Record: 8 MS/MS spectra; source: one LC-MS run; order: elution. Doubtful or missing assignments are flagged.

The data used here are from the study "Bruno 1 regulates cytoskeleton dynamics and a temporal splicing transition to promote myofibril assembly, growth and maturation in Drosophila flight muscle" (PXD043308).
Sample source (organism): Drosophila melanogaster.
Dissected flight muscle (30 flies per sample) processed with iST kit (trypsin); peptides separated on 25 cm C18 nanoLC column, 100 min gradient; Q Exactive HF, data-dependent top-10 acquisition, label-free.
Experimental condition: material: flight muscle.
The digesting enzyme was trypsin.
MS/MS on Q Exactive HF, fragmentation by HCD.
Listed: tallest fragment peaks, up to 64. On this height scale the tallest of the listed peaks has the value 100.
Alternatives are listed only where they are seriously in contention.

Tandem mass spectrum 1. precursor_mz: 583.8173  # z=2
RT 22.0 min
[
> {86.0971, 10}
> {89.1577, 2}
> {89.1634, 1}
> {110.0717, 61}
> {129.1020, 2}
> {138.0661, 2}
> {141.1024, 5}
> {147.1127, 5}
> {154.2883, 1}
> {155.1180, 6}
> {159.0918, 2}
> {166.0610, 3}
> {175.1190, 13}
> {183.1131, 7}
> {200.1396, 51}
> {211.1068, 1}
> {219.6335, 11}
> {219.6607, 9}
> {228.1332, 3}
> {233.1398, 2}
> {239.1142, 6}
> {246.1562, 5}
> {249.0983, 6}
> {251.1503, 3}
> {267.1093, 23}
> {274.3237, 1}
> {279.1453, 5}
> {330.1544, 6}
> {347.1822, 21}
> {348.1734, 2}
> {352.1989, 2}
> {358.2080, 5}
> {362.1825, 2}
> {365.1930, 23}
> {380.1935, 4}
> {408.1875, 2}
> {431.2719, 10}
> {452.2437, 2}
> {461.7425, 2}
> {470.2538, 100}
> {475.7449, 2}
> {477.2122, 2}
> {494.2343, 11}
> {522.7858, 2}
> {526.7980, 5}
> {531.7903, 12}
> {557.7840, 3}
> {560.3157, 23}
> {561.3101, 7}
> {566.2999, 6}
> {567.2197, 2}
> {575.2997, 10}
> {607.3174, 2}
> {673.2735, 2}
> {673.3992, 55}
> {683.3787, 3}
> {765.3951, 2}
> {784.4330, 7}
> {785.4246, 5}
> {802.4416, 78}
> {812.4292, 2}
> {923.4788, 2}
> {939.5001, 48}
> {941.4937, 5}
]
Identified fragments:
| m/z | ion |
|---|---|
| 175.1190 | y1 |
| 246.1562 | y2 |
| 431.2719 | y3 |
| 560.3157 | y4 |
| 673.3992 | y5 |
| 802.4416 | y6 |
| 939.5001 | y7 |
| 470.2538 | y7 2+ |
| 526.7980 | y8 2+ |
| 228.1332 | b2 |
| 365.1930 | b3 |
| 494.2343 | b4 |
| 607.3174 | b5 |
| 784.4330 | y6-H2O |
| 461.7425 | y7-NH3 2+ |
| 211.1068 | b2-NH3 |
| 347.1822 | b3-H2O |
| 477.2122 | b4-NH3 |
| 200.1396 | a2 |
| 575.2997 | prec-NH3 2+ |
| 239.1142 | int. HE-CO |
| 249.0983 | int. HE-H2O |
| 251.1503 | int. IH |
| 267.1093 | int. HE |
| 362.1825 | int. IHE-H2O |
| 380.1935 | int. IHE |
| 86.0971 | immonium L/I |
| 110.0717 | immonium H |
Sequence: NIHEIEK[Carbamidomethyl]AR
ID confidence: 0.75

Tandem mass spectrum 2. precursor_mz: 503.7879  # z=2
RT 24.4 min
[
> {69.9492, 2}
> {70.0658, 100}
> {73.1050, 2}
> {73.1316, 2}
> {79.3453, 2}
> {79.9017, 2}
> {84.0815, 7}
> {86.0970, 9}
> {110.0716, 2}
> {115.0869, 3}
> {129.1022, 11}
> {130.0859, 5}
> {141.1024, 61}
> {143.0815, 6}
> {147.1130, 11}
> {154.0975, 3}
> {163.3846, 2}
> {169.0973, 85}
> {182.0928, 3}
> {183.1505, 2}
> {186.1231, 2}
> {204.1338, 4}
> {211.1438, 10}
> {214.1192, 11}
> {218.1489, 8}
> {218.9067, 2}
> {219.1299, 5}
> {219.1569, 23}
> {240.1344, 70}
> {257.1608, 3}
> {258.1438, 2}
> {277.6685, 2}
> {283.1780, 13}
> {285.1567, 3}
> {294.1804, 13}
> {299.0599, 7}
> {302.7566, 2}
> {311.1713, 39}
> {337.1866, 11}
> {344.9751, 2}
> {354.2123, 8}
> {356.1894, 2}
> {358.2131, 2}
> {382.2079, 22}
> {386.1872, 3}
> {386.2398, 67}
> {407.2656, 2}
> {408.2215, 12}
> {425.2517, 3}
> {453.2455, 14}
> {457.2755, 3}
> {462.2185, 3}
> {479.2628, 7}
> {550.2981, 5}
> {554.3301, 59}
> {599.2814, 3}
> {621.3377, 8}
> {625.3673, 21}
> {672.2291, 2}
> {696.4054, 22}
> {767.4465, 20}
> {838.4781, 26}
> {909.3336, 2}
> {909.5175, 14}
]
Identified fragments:
| m/z | ion |
|---|---|
| 147.1130 | y1 |
| 218.1489 | y2 |
| 386.2398 | y4 |
| 457.2755 | y5 |
| 554.3301 | y6 |
| 277.6685 | y6 2+ |
| 625.3673 | y7 |
| 696.4054 | y8 |
| 767.4465 | y9 |
| 838.4781 | y10 |
| 909.5175 | y11 |
| 169.0973 | b2 |
| 240.1344 | b3 |
| 311.1713 | b4 |
| 382.2079 | b5 |
| 453.2455 | b6 |
| 550.2981 | b7 |
| 621.3377 | b8 |
| 129.1022 | y1-H2O |
| 130.0859 | y1-NH3 |
| 141.1024 | a2 |
| 283.1780 | a4 |
| 354.2123 | a5 |
| 425.2517 | a6 |
| 115.0869 | int. AA-CO |
| 143.0815 | int. AA |
| 214.1192 | int. AAA |
| 285.1567 | int. AAAA |
| 337.1866 | int. APAP |
| 408.2215 | int. PAPAA |
| 70.0658 | immonium P |
| 84.0815 | immonium K-NH3 |
Sequence: PAAAAAPAPAAK
ID confidence: 0.90
Theoretical neutral mass: 1005.5607 Da

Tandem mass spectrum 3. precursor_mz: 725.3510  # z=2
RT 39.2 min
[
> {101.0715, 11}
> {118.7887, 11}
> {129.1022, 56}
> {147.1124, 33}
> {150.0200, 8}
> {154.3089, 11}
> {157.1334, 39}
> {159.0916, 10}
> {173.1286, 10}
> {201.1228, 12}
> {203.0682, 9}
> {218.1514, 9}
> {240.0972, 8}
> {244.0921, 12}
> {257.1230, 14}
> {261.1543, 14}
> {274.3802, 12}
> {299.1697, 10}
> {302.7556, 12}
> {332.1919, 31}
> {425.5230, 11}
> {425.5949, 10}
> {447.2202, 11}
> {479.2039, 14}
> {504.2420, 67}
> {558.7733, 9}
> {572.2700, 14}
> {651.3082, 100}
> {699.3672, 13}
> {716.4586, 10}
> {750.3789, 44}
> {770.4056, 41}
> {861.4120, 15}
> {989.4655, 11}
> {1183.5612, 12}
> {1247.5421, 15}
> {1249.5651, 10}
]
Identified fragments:
| m/z | ion |
|---|---|
| 147.1124 | y1 |
| 218.1514 | y2 |
| 332.1919 | y3 |
| 447.2202 | y4 |
| 504.2420 | y5 |
| 651.3082 | y6 |
| 750.3789 | y7 |
| 1249.5651 | y11 |
| 201.1228 | b2 |
| 572.2700 | b5 |
| 129.1022 | y1-H2O |
| 861.4120 | y8-NH3 |
| 989.4655 | y9-NH3 |
| 173.1286 | a2 |
| 203.0682 | int. SD |
| 244.0921 | int. DQ |
| 257.1230 | int. QQ |
| 101.0715 | immonium Q |
Sequence: ISDQQQVFGN[Deamidated]NAK
ID confidence: 0.95
Theoretical neutral mass: 1448.6896 Da | Species: Drosophila melanogaster

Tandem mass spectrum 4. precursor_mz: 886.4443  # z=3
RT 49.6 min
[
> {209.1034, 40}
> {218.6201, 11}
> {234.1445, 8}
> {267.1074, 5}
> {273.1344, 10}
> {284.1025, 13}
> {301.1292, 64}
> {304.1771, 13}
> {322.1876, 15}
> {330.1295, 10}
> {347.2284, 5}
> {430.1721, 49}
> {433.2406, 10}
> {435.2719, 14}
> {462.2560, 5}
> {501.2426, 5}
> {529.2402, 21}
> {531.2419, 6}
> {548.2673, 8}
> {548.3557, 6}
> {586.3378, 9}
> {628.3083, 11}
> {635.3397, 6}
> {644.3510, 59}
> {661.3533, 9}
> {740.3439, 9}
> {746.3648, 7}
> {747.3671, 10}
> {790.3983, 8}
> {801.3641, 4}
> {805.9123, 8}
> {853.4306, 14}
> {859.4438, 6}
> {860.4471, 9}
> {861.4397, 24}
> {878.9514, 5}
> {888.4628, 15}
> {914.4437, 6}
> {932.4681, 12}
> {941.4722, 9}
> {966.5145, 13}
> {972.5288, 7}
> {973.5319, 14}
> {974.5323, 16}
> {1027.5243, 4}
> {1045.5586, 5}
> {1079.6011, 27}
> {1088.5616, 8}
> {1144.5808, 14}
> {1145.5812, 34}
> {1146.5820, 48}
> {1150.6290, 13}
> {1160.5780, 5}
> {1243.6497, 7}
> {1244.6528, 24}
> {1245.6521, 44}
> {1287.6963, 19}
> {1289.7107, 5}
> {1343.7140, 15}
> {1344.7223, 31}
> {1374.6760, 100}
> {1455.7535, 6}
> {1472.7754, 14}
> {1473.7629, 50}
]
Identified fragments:
| m/z | ion |
|---|---|
| 234.1445 | y2 |
| 932.4681 | y8 |
| 1045.5586 | y9 |
| 1160.5780 | y10 |
| 628.3083 | b11 2+ |
Sequence: GEQALQDAWQKLQDLEEALQQSK via the M+1 peak
ID confidence: 0.30
Next best: YRHAGDLTGEAPTRPRANIWC[Carbamidomethyl]SK via the M+1 peak, probability 0.10
More than one sequence is compatible with the scan.

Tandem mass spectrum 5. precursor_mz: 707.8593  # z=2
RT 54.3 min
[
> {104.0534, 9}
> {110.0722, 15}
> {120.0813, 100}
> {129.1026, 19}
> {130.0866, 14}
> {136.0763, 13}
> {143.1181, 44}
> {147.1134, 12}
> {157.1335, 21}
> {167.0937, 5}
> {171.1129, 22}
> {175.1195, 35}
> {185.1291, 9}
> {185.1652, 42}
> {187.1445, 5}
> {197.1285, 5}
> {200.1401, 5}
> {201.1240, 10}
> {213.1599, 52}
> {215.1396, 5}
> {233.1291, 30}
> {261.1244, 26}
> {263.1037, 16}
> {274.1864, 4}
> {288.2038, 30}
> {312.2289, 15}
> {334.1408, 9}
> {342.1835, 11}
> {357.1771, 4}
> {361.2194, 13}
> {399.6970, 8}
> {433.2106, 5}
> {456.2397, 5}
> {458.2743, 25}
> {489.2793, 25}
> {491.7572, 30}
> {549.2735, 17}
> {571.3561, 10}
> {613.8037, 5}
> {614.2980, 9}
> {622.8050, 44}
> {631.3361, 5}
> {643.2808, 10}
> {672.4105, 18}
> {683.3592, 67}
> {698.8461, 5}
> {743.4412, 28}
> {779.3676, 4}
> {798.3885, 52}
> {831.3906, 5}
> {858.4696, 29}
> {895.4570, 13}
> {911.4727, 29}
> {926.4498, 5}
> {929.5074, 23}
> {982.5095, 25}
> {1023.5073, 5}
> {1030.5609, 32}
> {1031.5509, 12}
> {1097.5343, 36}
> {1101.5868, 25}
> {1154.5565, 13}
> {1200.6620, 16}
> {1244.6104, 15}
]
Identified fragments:
| m/z | ion |
|---|---|
| 175.1195 | y1 |
| 274.1864 | y2 |
| 361.2194 | y3 |
| 489.2793 | y4 |
| 683.3592 | y5 |
| 798.3885 | y6 |
| 399.6970 | y6 2+ |
| 911.4727 | y7 |
| 456.2397 | y7 2+ |
| 982.5095 | y8 |
| 491.7572 | y8 2+ |
| 1097.5343 | y9 |
| 549.2735 | y9 2+ |
| 1244.6104 | y10 |
| 622.8050 | y10 2+ |
| 171.1129 | b2 |
| 433.2106 | b4 |
| 926.4498 | b8 |
| 613.8037 | y10-H2O 2+ |
| 614.2980 | y10-NH3 2+ |
| 143.1181 | a2 |
| 698.8461 | prec-H2O 2+ |
| 157.1335 | int. AL-CO |
| 185.1291 | int. AL |
| 263.1037 | int. FD |
| 334.1408 | int. FDA |
| 110.0722 | immonium H |
| 120.0813 | immonium F |
Sequence: GLFDALDH[Carbamidomethyl]QSVR
ID confidence: 0.90
Theoretical neutral mass: 1413.7001 Da | Species: Drosophila melanogaster

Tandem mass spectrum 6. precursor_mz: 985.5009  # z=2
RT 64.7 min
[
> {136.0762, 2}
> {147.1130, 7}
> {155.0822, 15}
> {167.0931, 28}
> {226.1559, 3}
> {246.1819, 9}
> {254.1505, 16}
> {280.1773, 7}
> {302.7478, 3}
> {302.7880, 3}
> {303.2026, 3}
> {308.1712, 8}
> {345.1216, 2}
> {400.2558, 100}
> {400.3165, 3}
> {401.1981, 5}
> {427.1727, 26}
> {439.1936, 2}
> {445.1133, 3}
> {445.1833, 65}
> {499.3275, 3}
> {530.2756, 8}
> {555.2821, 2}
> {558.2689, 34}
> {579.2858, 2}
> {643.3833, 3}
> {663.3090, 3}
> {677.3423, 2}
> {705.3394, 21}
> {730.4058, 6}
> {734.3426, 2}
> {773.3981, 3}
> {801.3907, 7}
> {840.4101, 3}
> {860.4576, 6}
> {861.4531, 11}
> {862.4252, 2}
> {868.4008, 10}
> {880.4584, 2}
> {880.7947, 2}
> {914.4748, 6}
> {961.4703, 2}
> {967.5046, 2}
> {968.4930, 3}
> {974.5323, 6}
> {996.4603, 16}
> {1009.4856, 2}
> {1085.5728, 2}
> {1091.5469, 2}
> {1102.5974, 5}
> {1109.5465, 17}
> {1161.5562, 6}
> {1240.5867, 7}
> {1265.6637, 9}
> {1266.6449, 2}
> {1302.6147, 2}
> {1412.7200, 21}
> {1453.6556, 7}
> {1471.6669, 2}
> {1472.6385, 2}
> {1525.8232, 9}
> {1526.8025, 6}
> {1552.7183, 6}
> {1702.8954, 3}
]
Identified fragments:
| m/z | ion |
|---|---|
| 147.1130 | y1 |
| 246.1819 | y2 |
| 303.2026 | y3 |
| 400.2558 | y4 |
| 499.3275 | y5 |
| 643.3833 | y7 |
| 730.4058 | y8 |
| 861.4531 | y9 |
| 974.5323 | y10 |
| 1102.5974 | y11 |
| 1265.6637 | y12 |
| 1412.7200 | y13 |
| 1525.8232 | y14 |
| 860.4576 | y15 2+ |
| 445.1833 | b3 |
| 558.2689 | b4 |
| 705.3394 | b5 |
| 868.4008 | b6 |
| 996.4603 | b7 |
| 1109.5465 | b8 |
| 555.2821 | b8 2+ |
| 1240.5867 | b9 |
| 1471.6669 | b12 |
| 1085.5728 | y11-NH3 |
| 1702.8954 | y15-NH3 |
| 427.1727 | b3-H2O |
| 1091.5469 | b8-H2O |
| 1453.6556 | b12-H2O |
| 1552.7183 | b13-H2O |
| 530.2756 | a4 |
| 677.3423 | a5 |
| 840.4101 | a6 |
| 155.0822 | int. PG |
| 254.1505 | int. VPG |
| 280.1773 | int. H[Carbamidomethyl]I-CO |
| 308.1712 | int. H[Carbamidomethyl]I |
| 136.0762 | immonium Y |
Sequence: SYH[Carbamidomethyl]IFYQIMSGSVPGVK
ID confidence: 0.70

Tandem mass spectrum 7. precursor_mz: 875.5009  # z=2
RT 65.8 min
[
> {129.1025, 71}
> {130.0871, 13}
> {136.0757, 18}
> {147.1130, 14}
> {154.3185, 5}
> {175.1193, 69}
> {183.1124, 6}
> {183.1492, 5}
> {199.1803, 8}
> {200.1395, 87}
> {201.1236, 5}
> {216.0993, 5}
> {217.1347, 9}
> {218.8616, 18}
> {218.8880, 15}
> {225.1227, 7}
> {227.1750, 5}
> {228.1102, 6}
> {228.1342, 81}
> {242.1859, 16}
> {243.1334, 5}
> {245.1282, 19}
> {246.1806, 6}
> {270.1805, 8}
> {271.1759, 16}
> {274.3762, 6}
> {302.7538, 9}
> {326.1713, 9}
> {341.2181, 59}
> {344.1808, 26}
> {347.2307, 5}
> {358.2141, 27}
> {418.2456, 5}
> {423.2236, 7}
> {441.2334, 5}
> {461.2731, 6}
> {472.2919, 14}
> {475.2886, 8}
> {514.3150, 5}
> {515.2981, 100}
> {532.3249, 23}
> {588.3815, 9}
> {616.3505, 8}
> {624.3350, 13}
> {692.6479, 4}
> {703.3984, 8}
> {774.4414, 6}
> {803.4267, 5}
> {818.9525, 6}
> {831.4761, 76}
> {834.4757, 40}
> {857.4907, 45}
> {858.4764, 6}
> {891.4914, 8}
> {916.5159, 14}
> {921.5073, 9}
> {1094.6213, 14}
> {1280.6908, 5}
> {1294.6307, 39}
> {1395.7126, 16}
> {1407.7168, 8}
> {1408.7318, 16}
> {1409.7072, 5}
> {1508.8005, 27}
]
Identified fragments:
| m/z | ion |
|---|---|
| 147.1130 | y1 |
| 246.1806 | y2 |
| 461.2731 | y4 |
| 624.3350 | y5 |
| 834.4757 | y7 |
| 1094.6213 | y9 |
| 1280.6908 | y10 |
| 1395.7126 | y11 |
| 1508.8005 | y12 |
| 818.9525 | y13 2+ |
| 242.1859 | b2 |
| 803.4267 | b6 |
| 916.5159 | b7 |
| 129.1025 | y1-H2O |
| 130.0871 | y1-NH3 |
| 136.0757 | immonium Y |
Sequence: IKLDE[Carbamidomethyl]FLPIYSQVK
ID confidence: 0.40

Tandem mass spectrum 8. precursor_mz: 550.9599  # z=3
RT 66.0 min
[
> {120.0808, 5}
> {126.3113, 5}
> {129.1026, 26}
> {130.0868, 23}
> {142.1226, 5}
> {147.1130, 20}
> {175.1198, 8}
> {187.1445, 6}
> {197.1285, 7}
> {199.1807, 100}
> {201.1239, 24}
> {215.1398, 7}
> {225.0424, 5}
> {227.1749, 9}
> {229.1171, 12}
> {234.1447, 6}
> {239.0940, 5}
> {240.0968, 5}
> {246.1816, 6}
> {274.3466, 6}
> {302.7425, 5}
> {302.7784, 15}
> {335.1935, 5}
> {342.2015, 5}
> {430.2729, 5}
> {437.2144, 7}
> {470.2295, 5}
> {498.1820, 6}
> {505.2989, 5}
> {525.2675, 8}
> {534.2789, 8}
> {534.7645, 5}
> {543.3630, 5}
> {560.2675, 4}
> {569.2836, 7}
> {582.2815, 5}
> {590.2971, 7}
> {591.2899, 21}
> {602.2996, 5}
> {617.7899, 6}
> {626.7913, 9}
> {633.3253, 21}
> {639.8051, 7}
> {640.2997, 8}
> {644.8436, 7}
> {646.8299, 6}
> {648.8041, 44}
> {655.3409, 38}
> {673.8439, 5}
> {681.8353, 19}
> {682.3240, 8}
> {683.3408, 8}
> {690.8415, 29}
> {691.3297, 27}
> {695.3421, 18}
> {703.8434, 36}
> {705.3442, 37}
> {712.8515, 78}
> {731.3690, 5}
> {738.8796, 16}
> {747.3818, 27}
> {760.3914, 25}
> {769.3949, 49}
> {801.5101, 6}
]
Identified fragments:
| m/z | ion |
|---|---|
| 147.1130 | y1 |
| 234.1447 | y2 |
| 335.1935 | y3 |
| 505.2989 | y5 |
| 655.3409 | y12 2+ |
| 712.8515 | y13 2+ |
| 769.3949 | y14 2+ |
| 227.1749 | b2 |
| 342.2015 | b3 |
| 129.1026 | y1-H2O |
| 130.0868 | y1-NH3 |
| 646.8299 | y12-NH3 2+ |
| 703.8434 | y13-H2O 2+ |
| 760.3914 | y14-H2O 2+ |
| 199.1807 | a2 |
| 187.1445 | int. LT-CO |
| 197.1285 | int. PV |
| 201.1239 | int. VT |
| 215.1398 | int. LT |
| 229.1171 | int. ID |
Sequence: IIDLEINPVTGLTSK with a calcium ion in place of two protons (+37.947 Da) (unlocalised)
ID confidence: 0.90
Species: Drosophila melanogaster